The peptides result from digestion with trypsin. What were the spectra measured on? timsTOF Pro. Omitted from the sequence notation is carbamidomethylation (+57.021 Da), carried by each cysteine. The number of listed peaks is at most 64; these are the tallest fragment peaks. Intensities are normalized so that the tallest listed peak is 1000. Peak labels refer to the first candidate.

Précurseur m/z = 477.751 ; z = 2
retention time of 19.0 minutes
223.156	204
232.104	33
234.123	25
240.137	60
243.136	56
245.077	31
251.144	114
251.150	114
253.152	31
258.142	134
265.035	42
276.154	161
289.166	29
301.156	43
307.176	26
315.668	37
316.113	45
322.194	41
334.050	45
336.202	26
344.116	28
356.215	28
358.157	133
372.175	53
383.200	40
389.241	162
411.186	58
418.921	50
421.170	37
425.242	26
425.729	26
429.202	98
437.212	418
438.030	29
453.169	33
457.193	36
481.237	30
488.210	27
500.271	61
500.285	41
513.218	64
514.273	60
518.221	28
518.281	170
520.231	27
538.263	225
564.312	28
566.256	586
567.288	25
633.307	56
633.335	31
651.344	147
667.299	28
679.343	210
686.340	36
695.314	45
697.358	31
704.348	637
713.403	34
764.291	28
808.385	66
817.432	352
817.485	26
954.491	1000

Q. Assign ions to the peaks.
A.
mz,ion
276.154,y2
389.241,y3
518.281,y4
633.307,y5
704.348,y6
817.432,y7
251.150,b2
437.212,b4
566.256,b5
679.343,b6
808.385,b7
258.142,y2-H2O
500.271,y4-H2O
686.340,y6-H2O
223.156,a2
538.263,a5
651.344,a6
954.491,precursor
243.136,internal EL
245.077,internal DE
316.113,internal ADE
372.175,internal ELE

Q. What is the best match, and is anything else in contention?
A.
1) HLADELEK | good

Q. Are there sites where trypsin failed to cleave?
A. None were missed.

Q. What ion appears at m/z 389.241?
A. The ion at m/z 389.241 is y3, corresponding to the last 3 residues (LEK), charge 1+.

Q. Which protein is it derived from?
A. Glutathione reductase (CCNA_02387, A0A0H3C9N8), residues 220 to 227.